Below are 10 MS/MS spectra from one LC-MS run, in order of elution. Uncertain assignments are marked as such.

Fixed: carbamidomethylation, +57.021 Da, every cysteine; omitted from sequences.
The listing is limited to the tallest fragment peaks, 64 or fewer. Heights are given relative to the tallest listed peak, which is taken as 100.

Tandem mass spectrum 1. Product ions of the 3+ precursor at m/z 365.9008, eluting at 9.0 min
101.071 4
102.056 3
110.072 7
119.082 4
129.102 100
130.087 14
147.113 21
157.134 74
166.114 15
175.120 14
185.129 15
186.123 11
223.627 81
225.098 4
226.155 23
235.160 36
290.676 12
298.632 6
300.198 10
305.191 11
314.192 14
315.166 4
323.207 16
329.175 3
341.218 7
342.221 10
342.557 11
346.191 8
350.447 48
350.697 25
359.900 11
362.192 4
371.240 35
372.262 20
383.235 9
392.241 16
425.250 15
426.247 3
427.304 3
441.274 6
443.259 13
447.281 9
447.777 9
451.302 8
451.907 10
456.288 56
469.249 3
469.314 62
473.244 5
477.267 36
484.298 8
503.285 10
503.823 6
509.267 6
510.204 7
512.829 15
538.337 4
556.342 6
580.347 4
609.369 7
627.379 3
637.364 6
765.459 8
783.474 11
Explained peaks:
- imm E, 102.056
- y1-18, 129.102
- y1-17, 130.087
- y1, 147.113
- a2, 157.134
- b2, 185.129
- int. KG, 186.123
- int. PK, 226.155
- y4^2, 235.160
- y5-18^2, 290.676
- b6-18^2, 305.191
- b6^2, 314.192
- int. GKE, 315.166
- int. PPK, 323.207
- y9^3, 342.221
- y9^3 isotope, 342.557
- p-18^3, 359.900
- y3, 372.262
- y7-18^2, 383.235
- y7^2, 392.241
- int. LKGK, 427.304
- int. KGKE, 443.259
- y8-18^2, 447.281
- y8-17^2, 447.777
- y4-18, 451.302
- y8^2, 456.288
- y4, 469.314
- y9-18^2, 503.823
- y9^2, 512.829
- y5-18, 580.347
- b6-18, 609.369
- b6, 627.379
- y7-18, 765.459
- y7, 783.474
What it could be: {"ALKGKEPPKK": 0.99}
Backbone bonds with an ion: 6 of 9 | Protein match: Heterogeneous nuclear ribonucleoprotein D-like (HNRNPDL, O14979) | Protein's organism: Homo sapiens

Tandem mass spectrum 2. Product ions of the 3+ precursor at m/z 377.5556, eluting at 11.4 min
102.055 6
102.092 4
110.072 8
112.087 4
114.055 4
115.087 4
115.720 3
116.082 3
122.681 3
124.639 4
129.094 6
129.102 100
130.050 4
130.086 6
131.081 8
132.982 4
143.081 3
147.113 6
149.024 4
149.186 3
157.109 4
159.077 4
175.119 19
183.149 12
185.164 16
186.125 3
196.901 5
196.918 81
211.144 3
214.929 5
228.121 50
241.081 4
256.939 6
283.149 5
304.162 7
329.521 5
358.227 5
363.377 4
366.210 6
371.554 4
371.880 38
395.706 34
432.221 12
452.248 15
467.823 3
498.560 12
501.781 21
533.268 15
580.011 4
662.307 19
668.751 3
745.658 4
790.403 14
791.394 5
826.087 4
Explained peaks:
- imm E, 102.055
- imm R-17, 112.087
- y1-18, 157.109
- y1, 175.119
- b2-17, 211.144
- y2, 304.162
- p-18^3, 371.554
- p-17^3, 371.880
- y6^2, 395.706
- y3, 432.221
- y7^2, 452.248
- y8^2, 501.781
- y4, 533.268
- y5, 662.307
- y6, 790.403
What it could be: {"KVIKETQER": 0.99}
Backbone bonds with an ion: 8 of 8 | Protein match: Bromodomain-containing protein 8 (BRD8, Q9H0E9) | Protein's organism: Homo sapiens

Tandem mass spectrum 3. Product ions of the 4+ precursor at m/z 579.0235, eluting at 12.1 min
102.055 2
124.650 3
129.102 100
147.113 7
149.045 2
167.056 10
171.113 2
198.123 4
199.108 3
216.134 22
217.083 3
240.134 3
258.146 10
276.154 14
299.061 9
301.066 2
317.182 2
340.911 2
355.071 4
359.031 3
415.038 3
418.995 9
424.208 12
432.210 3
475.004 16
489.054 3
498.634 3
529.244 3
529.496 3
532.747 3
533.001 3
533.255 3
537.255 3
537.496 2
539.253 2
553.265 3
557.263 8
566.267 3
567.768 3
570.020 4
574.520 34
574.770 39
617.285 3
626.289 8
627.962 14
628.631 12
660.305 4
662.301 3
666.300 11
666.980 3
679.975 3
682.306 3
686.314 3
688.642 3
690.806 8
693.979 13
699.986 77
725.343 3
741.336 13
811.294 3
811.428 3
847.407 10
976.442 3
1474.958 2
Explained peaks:
- imm E, 102.055
- y1-18, 129.102
- y1, 147.113
- b2-18, 198.123
- b2-17, 199.108
- b2, 216.134
- int. TD, 217.083
- y2-18, 258.146
- y2, 276.154
- b3, 317.182
- y7^2, 424.208
- b4, 432.210
- y4, 533.255
- y14^3, 537.255
- y9^2, 539.253
- y20^4, 557.263
- b11-18^2, 566.267
- p-18^4, 574.520
- p-17^4, 574.770
- y11-18^2, 617.285
- y11^2, 626.289
- y17^3, 627.962
- b13-18^2, 660.305
- y5, 662.301
- y18^3, 666.300
- b19^3, 679.975
- y12-17^2, 682.306
- b7-18, 686.314
- y12^2, 690.806
- y19^3, 699.986
- y13^2, 741.336
- y7, 847.407
- y8, 976.442
What it could be: {"SKTDGSQKTESSTEGKEQEEK": 0.99}
Backbone bonds with an ion: 15 of 20 | Protein match: Matrin-3 (MATR3, P43243) | Protein's organism: Homo sapiens

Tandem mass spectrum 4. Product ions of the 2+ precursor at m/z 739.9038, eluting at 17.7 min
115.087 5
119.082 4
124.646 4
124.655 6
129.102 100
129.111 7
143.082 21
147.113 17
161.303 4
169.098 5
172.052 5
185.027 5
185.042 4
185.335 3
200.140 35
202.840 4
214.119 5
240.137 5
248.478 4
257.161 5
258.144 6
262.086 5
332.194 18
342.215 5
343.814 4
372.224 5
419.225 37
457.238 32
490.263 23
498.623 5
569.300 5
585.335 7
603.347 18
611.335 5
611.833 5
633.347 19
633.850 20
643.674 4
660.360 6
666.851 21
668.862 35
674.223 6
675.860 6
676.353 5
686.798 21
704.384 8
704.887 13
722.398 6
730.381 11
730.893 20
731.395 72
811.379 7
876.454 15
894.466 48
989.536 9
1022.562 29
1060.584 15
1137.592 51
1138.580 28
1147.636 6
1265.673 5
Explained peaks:
- a2, 115.087
- y1-18, 129.102
- b2, 143.082
- y1, 147.113
- int. AK, 200.140
- b3, 214.119
- y2-18, 257.161
- y2-17, 258.144
- y3, 332.194
- b4, 342.215
- int. KDK, 372.224
- y4, 419.225
- b5, 457.238
- y5, 490.263
- y10^2, 569.300
- b6, 585.335
- y6, 603.347
- y11^2, 633.347
- y11^2 isotope, 633.850
- y12-17^2, 660.360
- b13^2, 666.851
- y12^2, 668.862
- y13^2, 704.384
- y13^2 isotope, 704.887
- b7-18, 730.381
- p-18^2, 730.893
- b8, 876.454
- y8, 894.466
- b9, 989.536
- y9, 1022.562
- b10, 1060.584
- y10, 1137.592
- y11, 1265.673
What it could be: {"AAAKDKYQLASGQK": 0.99}
Backbone bonds with an ion: 11 of 13 | Protein match: Prolyl hydroxylase EGLN2 (EGLN2, Q96KS0) | Protein's organism: Homo sapiens

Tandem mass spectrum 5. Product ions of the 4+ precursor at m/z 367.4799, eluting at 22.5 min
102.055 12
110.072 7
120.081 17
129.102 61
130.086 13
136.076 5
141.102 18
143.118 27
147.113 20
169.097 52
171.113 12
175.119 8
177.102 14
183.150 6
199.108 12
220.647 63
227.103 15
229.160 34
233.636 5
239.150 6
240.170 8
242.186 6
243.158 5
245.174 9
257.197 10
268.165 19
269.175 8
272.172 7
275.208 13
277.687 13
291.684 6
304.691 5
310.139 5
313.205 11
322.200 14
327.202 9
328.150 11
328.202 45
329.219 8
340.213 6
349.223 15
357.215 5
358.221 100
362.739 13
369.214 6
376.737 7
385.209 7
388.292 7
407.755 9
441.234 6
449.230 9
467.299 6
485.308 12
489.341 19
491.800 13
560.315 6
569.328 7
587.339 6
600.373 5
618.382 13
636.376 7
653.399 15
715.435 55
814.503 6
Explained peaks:
- imm E, 102.055
- b2^2, 129.102
- y1-17, 130.086
- int. PA-28, 141.102
- int. AV-28, 143.118
- y1, 147.113
- int. PA, 169.097
- int. AV, 171.113
- int. PE-28, 199.108
- int. PE, 227.103
- y6^3, 239.150
- b2-17, 240.170
- int. LK, 242.186
- b4^2, 243.158
- y4^2, 245.174
- b2, 257.197
- int. VPA, 268.165
- y7^3, 272.172
- y2, 275.208
- b5^2, 291.684
- int. PET-18, 310.139
- b6^2, 327.202
- int. PET, 328.150
- y9^3, 328.202
- int. KEV, 357.215
- y6^2, 358.221
- b3-17, 369.214
- b7^2, 376.737
- y3, 388.292
- y7^2, 407.755
- int. PETL, 441.234
- b4-18, 467.299
- b4, 485.308
- y4, 489.341
- y9^2, 491.800
- int. PETLK, 569.328
- y5-18, 600.373
- y5, 618.382
- b6-17, 636.376
- b6, 653.399
- y6, 715.435
- y7, 814.503
What it could be: {"KKEVPAVPETLKK": 0.99}
Backbone bonds with an ion: 10 of 12 | Protein match: Large ribosomal subunit protein uL30 (RPL7, P18124) | Protein's organism: Homo sapiens

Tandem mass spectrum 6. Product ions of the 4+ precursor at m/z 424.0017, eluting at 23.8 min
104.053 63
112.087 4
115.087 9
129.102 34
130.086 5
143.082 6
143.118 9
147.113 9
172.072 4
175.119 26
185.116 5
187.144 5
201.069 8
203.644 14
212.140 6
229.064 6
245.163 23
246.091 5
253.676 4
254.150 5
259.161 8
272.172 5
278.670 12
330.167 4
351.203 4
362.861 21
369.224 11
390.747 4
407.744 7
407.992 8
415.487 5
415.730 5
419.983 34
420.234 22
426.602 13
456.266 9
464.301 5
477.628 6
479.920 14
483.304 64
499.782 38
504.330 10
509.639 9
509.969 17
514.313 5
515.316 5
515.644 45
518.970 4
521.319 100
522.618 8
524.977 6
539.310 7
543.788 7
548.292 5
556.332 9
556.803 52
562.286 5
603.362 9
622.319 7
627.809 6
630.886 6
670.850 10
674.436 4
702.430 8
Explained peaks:
- imm M, 104.053
- imm R-17, 112.087
- y1, 175.119
- b2-17, 229.064
- b2, 246.091
- y4^2, 278.670
- y6-17^2, 390.747
- y10^3, 426.602
- y11^3, 464.301
- y12^3, 483.304
- y8^2, 504.330
- y13^3, 521.319
- y4-17, 539.310
- y4, 556.332
- y10-17^2, 630.886
What it could be: {"MNGINRPLIKPQRR": 0.99}
Backbone bonds with an ion: 7 of 13 | Protein match: Transcription factor GATA-4 (GATA4, P43694) | Protein's organism: Homo sapiens

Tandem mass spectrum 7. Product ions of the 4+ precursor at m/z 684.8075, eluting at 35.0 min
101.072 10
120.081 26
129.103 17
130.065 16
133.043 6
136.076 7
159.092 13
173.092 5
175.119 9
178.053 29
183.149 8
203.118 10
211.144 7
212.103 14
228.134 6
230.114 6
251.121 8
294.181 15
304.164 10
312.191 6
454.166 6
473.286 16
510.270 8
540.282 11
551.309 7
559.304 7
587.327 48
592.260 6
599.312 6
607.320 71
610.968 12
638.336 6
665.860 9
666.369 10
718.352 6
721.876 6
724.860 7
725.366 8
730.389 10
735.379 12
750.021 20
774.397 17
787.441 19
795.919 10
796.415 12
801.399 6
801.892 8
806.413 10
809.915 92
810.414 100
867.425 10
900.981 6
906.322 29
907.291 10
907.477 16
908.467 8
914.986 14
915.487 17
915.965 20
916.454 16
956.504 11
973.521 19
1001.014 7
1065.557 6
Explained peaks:
- imm Q, 101.072
- imm F, 120.081
- imm C(cam), 133.043
- imm W, 159.092
- y1, 175.119
- a2, 251.121
- y4, 473.286
- y9^2, 551.309
- y5, 587.327
- y15^3, 610.968
- y11^2, 665.860
- y12-17^2, 721.876
- y12^2, 730.389
- y7, 787.441
- y13-18^2, 801.399
- y13-17^2, 801.892
- y13^2, 810.414
- y14^2, 867.425
- b7, 906.322
- y15^2, 915.965
- y8-17, 956.504
- y8, 973.521
What it could be: {"FMNHSCEPNCETQKWTVNGQLR": 0.99}
Backbone bonds with an ion: 11 of 21 | Protein match: Histone-lysine N-methyltransferase SETD2 (SETD2, Q9BYW2) | Protein's organism: Homo sapiens

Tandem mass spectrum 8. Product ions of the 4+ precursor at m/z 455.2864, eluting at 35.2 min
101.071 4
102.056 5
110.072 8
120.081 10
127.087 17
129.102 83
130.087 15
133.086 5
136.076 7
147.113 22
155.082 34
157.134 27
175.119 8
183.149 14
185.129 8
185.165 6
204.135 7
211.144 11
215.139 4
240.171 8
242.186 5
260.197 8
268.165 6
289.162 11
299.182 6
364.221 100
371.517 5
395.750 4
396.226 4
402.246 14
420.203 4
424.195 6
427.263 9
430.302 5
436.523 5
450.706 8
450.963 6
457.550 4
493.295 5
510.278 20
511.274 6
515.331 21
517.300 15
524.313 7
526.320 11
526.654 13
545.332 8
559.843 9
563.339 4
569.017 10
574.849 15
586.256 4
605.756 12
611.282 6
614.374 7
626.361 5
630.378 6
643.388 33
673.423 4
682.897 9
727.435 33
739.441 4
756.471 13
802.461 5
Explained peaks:
- imm Q, 101.071
- imm E, 102.056
- imm H, 110.072
- y1-18, 129.102
- y1-17, 130.087
- y1, 147.113
- b2, 242.186
- y2, 260.197
- b7^2, 395.750
- y4, 430.302
- y13^3, 493.295
- y14^3, 526.320
- y14^3 isotope, 526.654
- y5, 545.332
- y15^3, 569.017
- y11^2, 614.374
- y6, 673.423
- y12^2, 682.897
- y13^2, 739.441
- y7, 802.461
What it could be: {"LKVLHAQILEKDAVIK": 0.99}
Backbone bonds with an ion: 12 of 15 | Protein match: Angiomotin-like protein 2 (AMOTL2, Q9Y2J4) | Protein's organism: Homo sapiens

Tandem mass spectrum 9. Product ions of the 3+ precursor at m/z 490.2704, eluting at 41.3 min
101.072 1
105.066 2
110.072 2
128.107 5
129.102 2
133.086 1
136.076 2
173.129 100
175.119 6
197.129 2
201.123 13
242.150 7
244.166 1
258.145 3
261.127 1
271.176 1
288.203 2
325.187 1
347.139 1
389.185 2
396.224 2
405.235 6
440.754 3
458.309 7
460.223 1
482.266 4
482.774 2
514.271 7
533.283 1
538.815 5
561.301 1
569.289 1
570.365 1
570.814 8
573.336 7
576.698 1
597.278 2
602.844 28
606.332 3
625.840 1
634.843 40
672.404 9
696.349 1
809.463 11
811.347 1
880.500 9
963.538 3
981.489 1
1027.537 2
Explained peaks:
- imm H, 110.072
- a2, 173.129
- y1, 175.119
- b2, 201.123
- int. IGA, 242.150
- b3, 258.145
- int. LM(ox), 261.127
- y2-17, 271.176
- y2, 288.203
- int. GALM(ox), 389.185
- y7^2, 405.235
- y8^2, 440.754
- y4, 458.309
- y9^2, 514.271
- y10-64^2, 538.815
- y10^2, 570.814
- y5, 573.336
- y12-64^2, 602.844
- y11^2, 606.332
- y12-18^2, 625.840
- y12^2, 634.843
- y6, 672.404
- y7, 809.463
- y8, 880.500
- y9-64, 963.538
- y9, 1027.537
What it could be: {"SIGALM(ox)AHVDAVIR": 0.99}
Backbone bonds with an ion: 11 of 13 | Protein match: Prolyl hydroxylase EGLN2 (EGLN2, Q96KS0) | Protein's organism: Homo sapiens

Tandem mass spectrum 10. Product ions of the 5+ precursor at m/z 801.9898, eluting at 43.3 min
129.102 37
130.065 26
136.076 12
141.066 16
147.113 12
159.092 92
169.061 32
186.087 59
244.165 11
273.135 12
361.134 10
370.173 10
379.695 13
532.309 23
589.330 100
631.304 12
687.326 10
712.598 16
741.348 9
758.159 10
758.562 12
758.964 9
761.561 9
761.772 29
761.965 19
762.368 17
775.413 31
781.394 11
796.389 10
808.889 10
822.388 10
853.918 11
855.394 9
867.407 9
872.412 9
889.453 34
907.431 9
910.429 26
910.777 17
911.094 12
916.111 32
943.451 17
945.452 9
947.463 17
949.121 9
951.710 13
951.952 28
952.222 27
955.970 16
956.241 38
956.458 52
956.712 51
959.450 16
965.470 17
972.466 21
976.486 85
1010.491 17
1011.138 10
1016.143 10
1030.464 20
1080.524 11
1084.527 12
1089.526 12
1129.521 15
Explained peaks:
- y1-18, 129.102
- y1, 147.113
- imm W, 159.092
- b2-17, 169.061
- b2, 186.087
- int. NPGT, 370.173
- y8-17^2, 379.695
- y6, 532.309
- y7, 589.330
- y8, 775.413
- y16^2, 822.388
- y9, 889.453
- y10-17, 959.450
- y19^2, 965.470
- y10, 976.486
What it could be: {"ANPGTNWGETLKPGPQQNWASKPQDNNVSNWGGAASVK": 0.60, "other": 0.40}

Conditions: The sample comes from Homo sapiens. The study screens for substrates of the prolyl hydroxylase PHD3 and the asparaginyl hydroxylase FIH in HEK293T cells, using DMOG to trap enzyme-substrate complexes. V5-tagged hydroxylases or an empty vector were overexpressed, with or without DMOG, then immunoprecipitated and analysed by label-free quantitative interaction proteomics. Sample details: strain: HEK293T; medium: DMEM with 10% fetal calf serum and 2 mM glutamine; method: Q Exactive, HCD, label-free. Digestion: trypsin. Dissociation method: HCD.